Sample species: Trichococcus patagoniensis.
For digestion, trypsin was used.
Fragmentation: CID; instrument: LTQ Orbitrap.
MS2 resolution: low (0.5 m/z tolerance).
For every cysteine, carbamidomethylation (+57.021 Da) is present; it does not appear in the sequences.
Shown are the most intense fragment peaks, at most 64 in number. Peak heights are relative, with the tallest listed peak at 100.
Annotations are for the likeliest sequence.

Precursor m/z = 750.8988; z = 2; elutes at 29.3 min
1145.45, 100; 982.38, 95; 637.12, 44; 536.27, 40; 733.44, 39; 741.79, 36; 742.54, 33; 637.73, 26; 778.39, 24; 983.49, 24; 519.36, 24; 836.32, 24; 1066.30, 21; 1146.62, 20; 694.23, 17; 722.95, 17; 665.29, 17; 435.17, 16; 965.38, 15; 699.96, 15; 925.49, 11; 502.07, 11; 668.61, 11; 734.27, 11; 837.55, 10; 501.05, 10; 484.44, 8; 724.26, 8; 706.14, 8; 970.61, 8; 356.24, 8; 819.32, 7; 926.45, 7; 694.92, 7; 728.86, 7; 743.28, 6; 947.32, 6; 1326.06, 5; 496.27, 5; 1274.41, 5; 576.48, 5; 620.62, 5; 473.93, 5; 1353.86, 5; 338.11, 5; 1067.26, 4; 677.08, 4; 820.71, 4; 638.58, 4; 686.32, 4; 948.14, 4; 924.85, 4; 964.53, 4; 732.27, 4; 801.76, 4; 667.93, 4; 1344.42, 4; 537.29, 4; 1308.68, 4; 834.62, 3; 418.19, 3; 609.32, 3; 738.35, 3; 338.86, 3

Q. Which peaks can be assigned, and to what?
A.
435.17  y3
536.27  y4
665.29  y5
778.39  y6
925.49  y7
982.38  y8
1145.45  y9
637.12  y10++
694.23  y11++
356.24  b3
519.36  b4
836.32  b7
965.38  b8
1066.30  b9
418.19  y3-NH3
964.53  y8-H2O
501.05  b4-H2O
502.07  b4-NH3
706.14  b6-NH3
819.32  b7-NH3
947.32  b8-H2O
1308.68  b11-H2O
741.79  precursor-H2O++
537.29  y4 13C
926.45  y7 13C
948.14  b8-H2O 13C
983.49  y8 13C
1067.26  b9 13C
1146.62  y9 13C

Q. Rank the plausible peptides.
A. INKYGFIETPYR, 99%

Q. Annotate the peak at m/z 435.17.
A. m/z 435.17 is due to y3, that is, the last 3 residues (PYR), charge 1+.

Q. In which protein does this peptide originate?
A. DNA-directed RNA polymerase subunit beta (rpoB, A0A2T5IJE2), residues 541 to 552.

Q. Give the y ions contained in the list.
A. y3, y4, y5, y6, y7, y8, y9, y10 and y11.